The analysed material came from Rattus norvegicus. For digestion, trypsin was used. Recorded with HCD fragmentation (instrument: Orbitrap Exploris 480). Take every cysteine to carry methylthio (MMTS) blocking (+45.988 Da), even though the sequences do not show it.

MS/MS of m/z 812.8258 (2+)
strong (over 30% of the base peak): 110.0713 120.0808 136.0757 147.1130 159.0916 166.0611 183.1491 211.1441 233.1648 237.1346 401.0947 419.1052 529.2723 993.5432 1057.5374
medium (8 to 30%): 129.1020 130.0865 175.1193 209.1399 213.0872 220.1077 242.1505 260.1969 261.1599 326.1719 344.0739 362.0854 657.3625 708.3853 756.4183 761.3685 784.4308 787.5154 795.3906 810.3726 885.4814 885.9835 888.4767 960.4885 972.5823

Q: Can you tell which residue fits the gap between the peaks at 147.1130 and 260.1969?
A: For a gap of 113.0839, the match is leucine or isoleucine (L/I), with residue mass 113.0841.

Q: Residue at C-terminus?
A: K (lysine).

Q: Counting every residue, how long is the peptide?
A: 14 residues.

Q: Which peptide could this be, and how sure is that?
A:
  (-17.03)-QCTGCPGM(+15.99)VSFYIK (99%)

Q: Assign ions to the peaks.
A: imm F = 120.0808 | imm Y = 136.0757 | y9 = 1057.5374 | y9++ = 529.2723 | y1 = 147.1130 | y9-CH4SO = 993.5432 | b4 = 419.1052 | b4-H2O = 401.0947 | y1-H2O = 129.1020 | y5 = 657.3625 | y1-NH3 = 130.0865 | b3-H2O = 344.0739 | y2 = 260.1969 | y8 = 960.4885 | b3 = 362.0854

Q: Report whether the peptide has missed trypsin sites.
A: No site was missed.